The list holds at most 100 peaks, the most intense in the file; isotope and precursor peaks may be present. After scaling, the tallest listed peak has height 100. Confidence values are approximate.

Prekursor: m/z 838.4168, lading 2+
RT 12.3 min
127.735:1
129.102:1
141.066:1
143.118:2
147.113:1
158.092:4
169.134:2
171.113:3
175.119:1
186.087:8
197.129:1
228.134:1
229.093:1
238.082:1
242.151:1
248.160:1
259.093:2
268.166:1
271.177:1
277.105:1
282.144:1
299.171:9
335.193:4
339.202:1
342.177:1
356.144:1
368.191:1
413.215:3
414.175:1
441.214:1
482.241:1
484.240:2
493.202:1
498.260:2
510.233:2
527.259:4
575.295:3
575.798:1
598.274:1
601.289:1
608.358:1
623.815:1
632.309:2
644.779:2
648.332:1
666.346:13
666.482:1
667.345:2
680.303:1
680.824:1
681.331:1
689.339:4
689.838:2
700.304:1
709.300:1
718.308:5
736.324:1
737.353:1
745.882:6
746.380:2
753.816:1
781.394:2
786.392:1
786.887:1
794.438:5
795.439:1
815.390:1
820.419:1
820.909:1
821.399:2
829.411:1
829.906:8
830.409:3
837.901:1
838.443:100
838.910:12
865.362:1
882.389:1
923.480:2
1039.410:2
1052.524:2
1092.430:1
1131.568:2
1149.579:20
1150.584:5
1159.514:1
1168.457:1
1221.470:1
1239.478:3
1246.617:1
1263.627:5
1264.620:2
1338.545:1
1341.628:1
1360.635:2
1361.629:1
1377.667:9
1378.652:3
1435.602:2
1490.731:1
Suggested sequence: NAINNPEEKPAYSTK
Confidence in the match: very high
Alternative assignments: -
Mass error: -1.4 ppm | Cleavages seen: 13 of 14 | Source protein: Redoxin domain protein (Celly_2267, F0RG96) | Residues: 346-360 | Organism: Cellulophaga lytica | Neutral mass: 1674.819 Da | Order taken from the database: P10-A11
Marked peaks:
1149.579 → y10
666.346 → y6
1377.667 → y12
299.171 → b3
829.906 → precursor-NH3²⁺
186.087 → b2
745.882 → y13²⁺
1150.584 → y10 isotope
1263.627 → y11
794.438 → y7
689.339 → y12²⁺
335.193 → y3
527.259 → b5
158.092 → a2
575.295 → y10²⁺
830.409 → precursor-NH3²⁺ isotope
413.215 → b4
1360.635 → y12-NH3
923.480 → y8
632.309 → y11²⁺
498.260 → y4
689.838 → y12²⁺ isotope
510.233 → b5-NH3
259.093 → internal-EE
746.380 → y13²⁺ isotope
1131.568 → y10-H2O
1264.620 → y11 isotope
781.394 → y14²⁺
667.345 → y6 isotope
484.240 → internal-PEEK
1052.524 → y9
248.160 → y2
356.144 → internal-PEE
228.134 → internal-IN
680.824 → y12-NH3²⁺
1246.617 → y11-NH3
229.093 → internal-NN
147.113 → y1
129.102 → y1-H2O
829.411 → precursor-H2O²⁺
575.798 → y10²⁺ isotope
865.362 → b8-NH3
342.177 → internal-INN
1341.628 → b12
1361.629 → y12-NH3 isotope
737.353 → y13-NH3²⁺
271.177 → a3
1490.731 → y13
648.332 → y6-H2O
795.439 → y7 isotope
736.324 → b7-NH3
282.144 → b3-NH3
882.389 → b8
681.331 → y12-NH3²⁺ isotope

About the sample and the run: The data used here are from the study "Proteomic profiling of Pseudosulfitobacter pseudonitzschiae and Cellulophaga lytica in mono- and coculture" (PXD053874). Species in the dataset: Cellulophaga lytica and Pseudosulfitobacter pseudonitzschiae. Experimental condition: material: cells from agar colonies; medium: RMAR agar (1.2% agar). For digestion, trypsin was used. The spectra come from Orbitrap Exploris 480, and fragmentation was by HCD.